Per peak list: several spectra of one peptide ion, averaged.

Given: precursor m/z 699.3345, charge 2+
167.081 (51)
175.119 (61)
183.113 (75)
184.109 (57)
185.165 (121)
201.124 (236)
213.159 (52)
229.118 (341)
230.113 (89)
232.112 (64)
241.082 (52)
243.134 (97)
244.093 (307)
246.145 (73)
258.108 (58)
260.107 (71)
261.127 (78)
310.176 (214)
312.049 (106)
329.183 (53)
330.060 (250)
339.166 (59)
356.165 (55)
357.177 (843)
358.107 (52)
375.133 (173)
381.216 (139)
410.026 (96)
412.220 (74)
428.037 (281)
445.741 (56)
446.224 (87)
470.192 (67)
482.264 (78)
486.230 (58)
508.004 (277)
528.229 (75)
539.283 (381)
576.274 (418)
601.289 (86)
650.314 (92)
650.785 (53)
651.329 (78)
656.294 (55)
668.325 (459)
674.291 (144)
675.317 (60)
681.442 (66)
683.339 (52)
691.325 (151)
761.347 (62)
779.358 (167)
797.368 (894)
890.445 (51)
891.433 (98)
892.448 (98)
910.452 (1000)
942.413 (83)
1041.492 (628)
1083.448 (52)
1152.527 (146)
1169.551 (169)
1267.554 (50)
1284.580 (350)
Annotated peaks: {"201.124": "a2", "229.118": "b2", "230.113": "int GTA", "232.112": "int QM-CO", "243.134": "int LE", "244.093": "int DQ", "260.107": "int QM", "310.176": "y2", "329.183": "a3", "339.166": "b3-H2O", "357.177": "b3", "375.133": "int DQM", "381.216": "y3", "482.264": "y4", "539.283": "y5", "576.274": "y10-H2O 2+", "650.314": "y6-H2O", "651.329": "y6-H2O 13C", "668.325": "y6", "779.358": "y7-H2O", "797.368": "y7", "892.448": "y8-H2O", "910.452": "y8", "1041.492": "y9", "1152.527": "y10-NH3", "1169.551": "y10", "1267.554": "y11-NH3", "1284.580": "y11"}
Suggested sequence: IDQMLEEGTAYK (prob. 99%)
Elemental formula: C60H96N14O22S | Theoretical neutral mass: 1396.6544 Da | Intensity explained: 70% | Bonds covered: 10 of 11 | Species: Escherichia coli

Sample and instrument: Species sampled: Escherichia coli. Fragmentation method: HCD.